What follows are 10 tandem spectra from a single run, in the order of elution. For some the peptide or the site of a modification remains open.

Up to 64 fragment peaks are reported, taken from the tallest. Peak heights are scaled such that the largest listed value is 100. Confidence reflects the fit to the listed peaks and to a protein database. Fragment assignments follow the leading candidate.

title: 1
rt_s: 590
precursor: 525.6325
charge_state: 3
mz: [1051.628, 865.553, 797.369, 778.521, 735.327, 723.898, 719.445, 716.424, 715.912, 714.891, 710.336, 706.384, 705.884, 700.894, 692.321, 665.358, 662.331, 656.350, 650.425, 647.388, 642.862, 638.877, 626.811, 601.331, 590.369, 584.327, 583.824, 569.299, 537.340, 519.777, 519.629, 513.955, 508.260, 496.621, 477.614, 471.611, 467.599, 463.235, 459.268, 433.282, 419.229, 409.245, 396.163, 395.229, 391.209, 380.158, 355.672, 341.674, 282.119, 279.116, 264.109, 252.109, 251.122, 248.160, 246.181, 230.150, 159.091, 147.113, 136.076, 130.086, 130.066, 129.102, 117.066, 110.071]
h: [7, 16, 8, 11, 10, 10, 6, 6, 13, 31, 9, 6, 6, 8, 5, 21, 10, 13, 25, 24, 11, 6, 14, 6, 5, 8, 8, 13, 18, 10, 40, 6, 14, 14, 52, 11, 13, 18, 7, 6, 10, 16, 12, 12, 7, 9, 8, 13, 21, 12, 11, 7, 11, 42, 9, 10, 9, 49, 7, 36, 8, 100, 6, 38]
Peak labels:
147.113 → y1 +K
246.181 → y2 +V
409.245 → y3 +Y
537.340 → y4 +K
650.425 → y5 +I
778.521 → y6 +K
865.553 → y7 +S
433.282 → y7²⁺
1051.628 → y8 +W
590.369 → y9²⁺ +K
647.388 → y10²⁺ +N
715.912 → y11²⁺ +H
477.614 → y11³⁺
496.621 → y12³⁺ +G
282.119 → b3 +SGH
396.163 → b4 +N
710.336 → b6 +KW
355.672 → b6²⁺
797.369 → b7 +S
463.235 → b8²⁺ +K
519.777 → b9²⁺ +I
583.824 → b10²⁺ +K
665.358 → b11²⁺ +Y
714.891 → b12²⁺ +V
129.102 → y1-H2O
130.086 → y1-NH3
638.877 → y10-NH3²⁺
264.109 → b3-H2O
692.321 → b6-H2O
656.350 → b11-H2O²⁺
705.884 → b12-H2O²⁺
706.384 → b12-NH3²⁺
117.066 → a2
519.629 → precursor-H2O³⁺
252.109 → int HN
110.071 → imm H
136.076 → imm Y
159.091 → imm W
584.327 → b10²⁺+i
Possible peptides:
- SGHNKWSKIKYVK - 99%
Precursor error: +1.8 ppm; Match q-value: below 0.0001; Residues whose order the peaks leave open: none

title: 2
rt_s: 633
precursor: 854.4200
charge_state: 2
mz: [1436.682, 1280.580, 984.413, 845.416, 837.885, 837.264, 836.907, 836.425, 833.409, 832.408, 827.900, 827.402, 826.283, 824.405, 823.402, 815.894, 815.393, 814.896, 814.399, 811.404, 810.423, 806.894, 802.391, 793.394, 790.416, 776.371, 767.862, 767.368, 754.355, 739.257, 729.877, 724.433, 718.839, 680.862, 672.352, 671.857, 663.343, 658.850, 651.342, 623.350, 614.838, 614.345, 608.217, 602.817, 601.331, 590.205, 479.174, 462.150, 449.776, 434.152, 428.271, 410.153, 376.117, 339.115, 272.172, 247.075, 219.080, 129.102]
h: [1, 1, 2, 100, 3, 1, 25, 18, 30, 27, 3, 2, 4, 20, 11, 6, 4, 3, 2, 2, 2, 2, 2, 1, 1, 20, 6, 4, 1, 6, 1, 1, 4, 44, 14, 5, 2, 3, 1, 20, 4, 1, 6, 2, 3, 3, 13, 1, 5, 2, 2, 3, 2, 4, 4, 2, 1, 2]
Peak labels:
272.172 → y2 +PR
428.271 → y3 +R
449.776 → y7²⁺
623.350 → y10²⁺ +FAE
680.862 → y11²⁺ +D
1280.580 → b11
1436.682 → b12 +R
718.839 → b12²⁺
767.368 → b13²⁺ +P
724.433 → y6-H2O
614.345 → y10-H2O²⁺
614.838 → y10-NH3²⁺
671.857 → y11-H2O²⁺
672.352 → y11-NH3²⁺
845.416 → precursor-H2O²⁺
479.174 → int TDDF
Possible peptides:
- MTDDFAERTGRRPR - 90%
Precursor error: -1.0 ppm; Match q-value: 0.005; Residues whose order the peaks leave open: M1-D3, F5-E7, R8-R11

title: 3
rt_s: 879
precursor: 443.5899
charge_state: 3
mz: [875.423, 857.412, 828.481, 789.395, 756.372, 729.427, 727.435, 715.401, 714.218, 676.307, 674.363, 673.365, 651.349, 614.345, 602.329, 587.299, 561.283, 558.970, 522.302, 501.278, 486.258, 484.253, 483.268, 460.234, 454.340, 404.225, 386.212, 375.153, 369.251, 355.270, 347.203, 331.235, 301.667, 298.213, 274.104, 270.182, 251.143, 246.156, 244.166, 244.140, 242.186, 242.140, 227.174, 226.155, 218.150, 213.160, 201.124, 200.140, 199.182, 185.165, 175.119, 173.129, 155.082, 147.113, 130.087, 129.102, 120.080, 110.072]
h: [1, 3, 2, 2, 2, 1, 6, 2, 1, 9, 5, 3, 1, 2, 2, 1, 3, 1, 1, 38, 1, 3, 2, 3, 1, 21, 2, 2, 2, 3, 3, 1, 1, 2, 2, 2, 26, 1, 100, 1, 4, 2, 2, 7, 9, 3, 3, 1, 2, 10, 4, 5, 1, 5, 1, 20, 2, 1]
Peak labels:
175.119 → y1 +R
246.156 → y2 +A
347.203 → y3 +T
404.225 → y4 +G
501.278 → y5 +P
251.143 → y5²⁺
602.329 → y6 +T
301.667 → y6²⁺
875.423 → y9 +TGD
242.186 → b2 +IK
355.270 → b3 +I
454.340 → b4 +V
727.435 → b7 +TGD
828.481 → b8 +T
386.212 → y4-H2O
483.268 → y5-H2O
484.253 → y5-NH3
242.140 → y5-H2O²⁺
857.412 → y9-H2O
274.104 → int TGD
375.153 → int TGDT
Possible peptides:
- IKIVTGDTPGTAR - 99%
Precursor error: +1.4 ppm; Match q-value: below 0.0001; Residues whose order the peaks leave open: I1-K2, T5-D7

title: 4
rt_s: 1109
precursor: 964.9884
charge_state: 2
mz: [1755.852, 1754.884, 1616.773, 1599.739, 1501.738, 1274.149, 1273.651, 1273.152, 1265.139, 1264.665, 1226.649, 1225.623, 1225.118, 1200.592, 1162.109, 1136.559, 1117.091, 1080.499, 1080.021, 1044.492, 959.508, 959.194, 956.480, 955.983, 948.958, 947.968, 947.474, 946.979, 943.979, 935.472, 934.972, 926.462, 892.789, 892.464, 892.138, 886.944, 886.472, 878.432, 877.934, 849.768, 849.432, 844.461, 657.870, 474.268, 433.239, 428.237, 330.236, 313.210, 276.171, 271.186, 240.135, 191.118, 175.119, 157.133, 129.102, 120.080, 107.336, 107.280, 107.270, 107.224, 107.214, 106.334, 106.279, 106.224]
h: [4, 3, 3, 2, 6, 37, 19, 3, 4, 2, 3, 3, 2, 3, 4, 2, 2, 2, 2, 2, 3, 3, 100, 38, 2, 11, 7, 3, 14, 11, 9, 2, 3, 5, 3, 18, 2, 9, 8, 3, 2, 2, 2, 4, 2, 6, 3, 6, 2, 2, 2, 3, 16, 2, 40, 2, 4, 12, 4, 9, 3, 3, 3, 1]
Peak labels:
175.119 → y1 +R
474.268 → y4 +VAE
1501.738 → y14
1616.773 → y15 +D
886.944 → y16²⁺ +R
313.210 → b2 +RR
428.237 → b3 +D
877.934 → b16²⁺
1599.739 → y15-NH3
1755.852 → y16-NH3
878.432 → y16-NH3²⁺
955.983 → precursor-H2O²⁺
956.480 → precursor-NH3²⁺
Possible peptides:
- RRDWSGVNAQGVEVAER - 90%
Precursor error: +0.5 ppm; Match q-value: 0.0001; Residues whose order the peaks leave open: W4-E13, V14-E16

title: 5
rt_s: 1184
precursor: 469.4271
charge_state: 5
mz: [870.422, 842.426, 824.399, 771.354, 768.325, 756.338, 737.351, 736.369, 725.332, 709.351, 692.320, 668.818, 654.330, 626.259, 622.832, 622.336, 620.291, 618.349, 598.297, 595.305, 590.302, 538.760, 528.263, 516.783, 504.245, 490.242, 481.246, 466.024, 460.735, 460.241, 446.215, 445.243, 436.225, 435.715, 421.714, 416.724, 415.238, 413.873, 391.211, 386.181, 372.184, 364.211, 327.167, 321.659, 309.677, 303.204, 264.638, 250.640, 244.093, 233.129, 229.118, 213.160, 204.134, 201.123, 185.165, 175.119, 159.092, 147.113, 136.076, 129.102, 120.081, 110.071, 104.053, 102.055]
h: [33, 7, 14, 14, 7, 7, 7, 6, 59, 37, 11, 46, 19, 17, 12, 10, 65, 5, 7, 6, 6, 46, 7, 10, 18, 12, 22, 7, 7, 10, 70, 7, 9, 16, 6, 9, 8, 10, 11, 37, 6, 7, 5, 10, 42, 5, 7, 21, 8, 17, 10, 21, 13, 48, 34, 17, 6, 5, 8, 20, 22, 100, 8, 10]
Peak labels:
175.119 → y1 +R
618.349 → y4 +WTR
309.677 → y4²⁺
416.724 → y6²⁺ +VD
481.246 → y7²⁺ +E
538.760 → y8²⁺ +D
620.291 → y9²⁺ +Y
668.818 → y10²⁺ +P
446.215 → y10³⁺
737.351 → y11²⁺ +H
391.211 → b3 +RFS
528.263 → b4 +H
264.638 → b4²⁺
321.659 → b5²⁺ +N
771.354 → b6 +E
386.181 → b6²⁺
870.422 → b7 +V
435.715 → b7²⁺
504.245 → b8²⁺ +H
756.338 → b12²⁺
415.238 → y3-NH3
842.426 → a7
466.024 → precursor-NH3⁵⁺
201.123 → int EV-CO
229.118 → int EV
244.093 → int NE
102.055 → imm E
110.071 → imm H
120.081 → imm F
136.076 → imm Y
159.092 → imm W
Possible peptides:
- RFSHNEVHPYDEVDWTRR - 99%
Precursor error: +2.1 ppm; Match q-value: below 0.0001; Residues whose order the peaks leave open: R1-S3, V13-D14, W15-R17

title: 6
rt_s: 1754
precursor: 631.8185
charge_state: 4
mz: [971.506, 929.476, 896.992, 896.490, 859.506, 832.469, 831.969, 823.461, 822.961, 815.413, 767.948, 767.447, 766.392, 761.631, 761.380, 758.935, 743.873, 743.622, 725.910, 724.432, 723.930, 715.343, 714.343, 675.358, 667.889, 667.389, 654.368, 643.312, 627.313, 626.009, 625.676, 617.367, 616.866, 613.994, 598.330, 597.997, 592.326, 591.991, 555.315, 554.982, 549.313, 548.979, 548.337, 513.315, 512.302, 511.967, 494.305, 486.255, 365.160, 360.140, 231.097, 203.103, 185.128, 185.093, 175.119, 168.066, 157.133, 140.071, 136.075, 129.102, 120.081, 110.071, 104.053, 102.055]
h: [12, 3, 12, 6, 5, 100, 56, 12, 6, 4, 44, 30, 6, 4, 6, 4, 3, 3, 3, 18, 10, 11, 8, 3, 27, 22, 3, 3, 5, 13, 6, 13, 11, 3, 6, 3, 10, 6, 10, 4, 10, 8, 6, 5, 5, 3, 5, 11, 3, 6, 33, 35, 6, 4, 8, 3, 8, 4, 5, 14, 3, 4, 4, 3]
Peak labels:
175.119 → y1 +R
654.368 → y5
971.506 → y8 +PGY
486.255 → y8²⁺
185.128 → b2 +AL
157.133 → a2
627.313 → precursor-H2O⁴⁺
102.055 → imm E
104.053 → imm M
110.071 → imm H
136.075 → imm Y
Possible peptides:
- ALVMKAKEYADAMMPGYTHLQR - 60%
- something else - 40%

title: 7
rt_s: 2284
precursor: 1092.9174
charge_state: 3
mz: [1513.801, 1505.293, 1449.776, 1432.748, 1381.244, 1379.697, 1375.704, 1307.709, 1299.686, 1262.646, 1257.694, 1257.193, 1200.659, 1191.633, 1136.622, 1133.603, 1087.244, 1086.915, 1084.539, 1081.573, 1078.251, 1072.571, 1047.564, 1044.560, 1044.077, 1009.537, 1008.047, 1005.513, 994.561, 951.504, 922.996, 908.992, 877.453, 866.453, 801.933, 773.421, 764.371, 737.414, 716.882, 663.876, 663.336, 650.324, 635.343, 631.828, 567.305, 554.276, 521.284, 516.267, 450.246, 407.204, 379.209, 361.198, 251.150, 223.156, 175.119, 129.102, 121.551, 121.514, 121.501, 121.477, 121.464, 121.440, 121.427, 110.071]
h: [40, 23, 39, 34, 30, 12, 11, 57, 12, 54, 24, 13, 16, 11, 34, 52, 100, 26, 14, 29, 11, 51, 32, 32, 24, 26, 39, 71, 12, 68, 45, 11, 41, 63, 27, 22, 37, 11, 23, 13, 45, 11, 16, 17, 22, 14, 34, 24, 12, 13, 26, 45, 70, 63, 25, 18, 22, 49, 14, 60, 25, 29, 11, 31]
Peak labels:
175.119 → y1 +R
450.246 → y3 +FQ
521.284 → y4 +A
650.324 → y5 +E
764.371 → y6 +N
877.453 → y7 +I
1005.513 → y8 +Q
1133.603 → y9 +K
567.305 → y9²⁺
1262.646 → y10 +E
631.828 → y10²⁺
1432.748 → y12 +GI
716.882 → y12²⁺
773.421 → y13²⁺ +L
1307.709 → y22²⁺
1381.244 → y23²⁺ +F
1449.776 → y24²⁺ +H
1513.801 → y25²⁺ +Q
1009.537 → y25³⁺
251.150 → b2 +HI
379.209 → b3 +Q
516.267 → b4 +H
663.336 → b5 +F
663.876 → b11²⁺
737.414 → b12²⁺ +F
801.933 → b13²⁺ +E
866.453 → b14²⁺ +E
922.996 → b15²⁺ +L
951.504 → b16²⁺ +G
1008.047 → b17²⁺ +I
1072.571 → b18²⁺ +E
1136.622 → b19²⁺ +K
1200.659 → b20²⁺ +Q
1257.193 → b21²⁺ +I
1505.293 → y25-NH3²⁺
361.198 → b3-H2O
1191.633 → b20-H2O²⁺
223.156 → a2
635.343 → a5
1086.915 → precursor-H2O³⁺
1087.244 → precursor-NH3³⁺
110.071 → imm H
1257.694 → b21²⁺+i
Possible peptides:
- HIQHFPVRTPIFEELGIEKQINEAFQR - 99%
Precursor error: +3.1 ppm; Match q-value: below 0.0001; Residues whose order the peaks leave open: H1-I2, P6-I11, F25-Q26

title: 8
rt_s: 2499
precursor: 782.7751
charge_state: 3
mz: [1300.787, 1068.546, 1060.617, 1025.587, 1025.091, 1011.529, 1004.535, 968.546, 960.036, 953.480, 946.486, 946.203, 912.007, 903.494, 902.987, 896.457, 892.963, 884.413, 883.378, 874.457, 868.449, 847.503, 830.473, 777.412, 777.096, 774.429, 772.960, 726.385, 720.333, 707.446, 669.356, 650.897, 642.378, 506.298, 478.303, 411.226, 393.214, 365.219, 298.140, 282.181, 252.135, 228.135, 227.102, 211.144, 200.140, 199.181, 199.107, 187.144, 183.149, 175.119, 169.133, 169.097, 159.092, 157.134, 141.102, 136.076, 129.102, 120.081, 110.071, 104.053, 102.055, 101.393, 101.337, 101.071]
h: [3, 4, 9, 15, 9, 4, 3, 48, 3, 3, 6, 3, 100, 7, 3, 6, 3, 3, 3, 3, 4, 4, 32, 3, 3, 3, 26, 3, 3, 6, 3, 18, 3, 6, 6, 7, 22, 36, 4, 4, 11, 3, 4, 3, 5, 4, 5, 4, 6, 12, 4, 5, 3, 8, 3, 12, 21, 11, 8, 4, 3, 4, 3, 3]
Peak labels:
175.119 → y1 +R
1300.787 → y11
650.897 → y11²⁺
707.446 → y12²⁺ +L
772.960 → y13²⁺ +M
830.473 → y14²⁺ +D
912.007 → y15²⁺ +Y
968.546 → y16²⁺ +I
1025.091 → y17²⁺ +L
1060.617 → y18²⁺ +A
227.102 → b2 +EP
298.140 → b3 +A
411.226 → b4 +L
642.378 → y11-NH3²⁺
903.494 → y15-NH3²⁺
960.036 → y16-NH3²⁺
393.214 → b4-H2O
506.298 → b5-H2O
669.356 → b6-H2O
102.055 → a1
199.107 → a2
777.096 → precursor-NH3³⁺
141.102 → int PA-CO
169.097 → int PA
183.149 → int LP-CO
200.140 → int AK
211.144 → int LP
282.181 → int PAL
101.071 → imm Q
104.053 → imm M
120.081 → imm F
136.076 → imm Y
1025.587 → y17²⁺+i
Possible peptides:
- EPALIYDMLPAKFTALQLRR - 90%
Precursor error: +4.5 ppm; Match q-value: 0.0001; Residues whose order the peaks leave open: E1-P2, P10-R19

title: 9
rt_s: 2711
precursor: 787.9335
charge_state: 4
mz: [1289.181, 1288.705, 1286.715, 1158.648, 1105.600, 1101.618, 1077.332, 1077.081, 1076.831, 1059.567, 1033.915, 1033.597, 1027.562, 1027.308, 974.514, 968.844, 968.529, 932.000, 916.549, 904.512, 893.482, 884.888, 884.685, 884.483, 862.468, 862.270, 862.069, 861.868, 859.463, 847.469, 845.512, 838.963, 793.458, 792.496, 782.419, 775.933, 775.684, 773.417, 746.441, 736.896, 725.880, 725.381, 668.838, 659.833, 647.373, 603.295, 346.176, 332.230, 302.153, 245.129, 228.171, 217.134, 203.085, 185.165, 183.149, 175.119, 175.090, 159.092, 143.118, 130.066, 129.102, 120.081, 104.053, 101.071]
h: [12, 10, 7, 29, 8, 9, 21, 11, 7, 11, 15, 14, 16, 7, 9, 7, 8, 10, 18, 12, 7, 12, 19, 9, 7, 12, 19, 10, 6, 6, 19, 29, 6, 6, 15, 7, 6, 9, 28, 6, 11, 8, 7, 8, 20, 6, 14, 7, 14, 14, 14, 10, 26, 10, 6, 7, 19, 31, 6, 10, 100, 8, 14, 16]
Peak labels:
332.230 → y3 +GKK
647.373 → y6 +SLD
746.441 → y7 +V
845.512 → y8 +V
916.549 → y9 +A
1101.618 → y11 +GQ
1158.648 → y12 +G
1286.715 → y13 +Q
736.896 → y14²⁺ +W
859.463 → y24³⁺
974.514 → y27³⁺ +PFT
228.171 → b2 +KV
725.880 → b13²⁺
782.419 → b14²⁺ +L
838.963 → b15²⁺ +L
932.000 → b16²⁺ +W
129.102 → y1-H2O
884.483 → y17-H2O²⁺
773.417 → b14-H2O²⁺
346.176 → int PFT
101.071 → imm Q
120.081 → imm F
159.092 → imm W
Possible peptides:
- KVPFTPGAWHEISLLWQGGQAVVSLDGKK - 99%
Precursor error: +5.7 ppm; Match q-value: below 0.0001; Residues whose order the peaks leave open: K1-V2, P3-T5, P6-S13, G19-Q20, S24-D26, G27-K29

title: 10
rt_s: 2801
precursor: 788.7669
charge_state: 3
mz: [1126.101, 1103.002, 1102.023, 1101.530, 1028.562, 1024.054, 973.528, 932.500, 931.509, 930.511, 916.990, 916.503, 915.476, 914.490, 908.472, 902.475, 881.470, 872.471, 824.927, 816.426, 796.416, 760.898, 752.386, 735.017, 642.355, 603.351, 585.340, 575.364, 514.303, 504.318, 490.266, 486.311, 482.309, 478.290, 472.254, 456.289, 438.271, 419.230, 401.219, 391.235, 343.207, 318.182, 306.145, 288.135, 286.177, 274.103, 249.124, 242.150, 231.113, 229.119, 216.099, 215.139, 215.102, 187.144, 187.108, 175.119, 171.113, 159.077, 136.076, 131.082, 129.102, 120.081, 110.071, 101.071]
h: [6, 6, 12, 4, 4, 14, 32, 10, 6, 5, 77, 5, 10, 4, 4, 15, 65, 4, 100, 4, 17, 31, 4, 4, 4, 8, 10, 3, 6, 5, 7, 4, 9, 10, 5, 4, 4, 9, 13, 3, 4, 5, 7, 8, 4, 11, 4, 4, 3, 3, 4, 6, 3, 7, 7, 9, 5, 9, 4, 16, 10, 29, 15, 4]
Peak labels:
175.119 → y1 +R
478.290 → y3 +FR
932.500 → y7
760.898 → y12²⁺
796.416 → y13²⁺ +A
824.927 → y14²⁺ +G
881.470 → y15²⁺ +I
916.990 → y16²⁺ +A
973.528 → y17²⁺ +L
1024.054 → y18²⁺ +T
1126.101 → y20²⁺ +GF
171.113 → b2 +LG
318.182 → b3 +F
419.230 → b4 +T
603.351 → b6 +LA
914.490 → y7-H2O
915.476 → y7-NH3
1028.562 → y8-NH3
752.386 → y12-NH3²⁺
872.471 → y15-H2O²⁺
908.472 → y16-NH3²⁺
401.219 → b4-H2O
514.303 → b5-H2O
585.340 → b6-H2O
391.235 → a4
187.144 → int TL-CO
215.139 → int TL
216.099 → int TN
231.113 → int FT-H2O
242.150 → int AIG
249.124 → int FT
286.177 → int TLA
288.135 → int GFT-H2O
306.145 → int GFT
120.081 → imm F
136.076 → imm Y
Possible peptides:
- LGFTLAIGAPTNYLPLEDFRR - 99%
Precursor error: +6.4 ppm; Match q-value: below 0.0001; Residues whose order the peaks leave open: P10-L14, P15-D18, F19-R20

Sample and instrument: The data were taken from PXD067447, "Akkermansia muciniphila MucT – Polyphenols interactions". The sample was prepared from Akkermansia muciniphila ATCC BAA-835. The sample: strain: MucT (ATCC BAA-835); material: cells; medium: basal medium; treatment: vehicle control; time: 21 h. Proteolysis was carried out with trypsin. Instrument and fragmentation method: Orbitrap Exploris 480, HCD.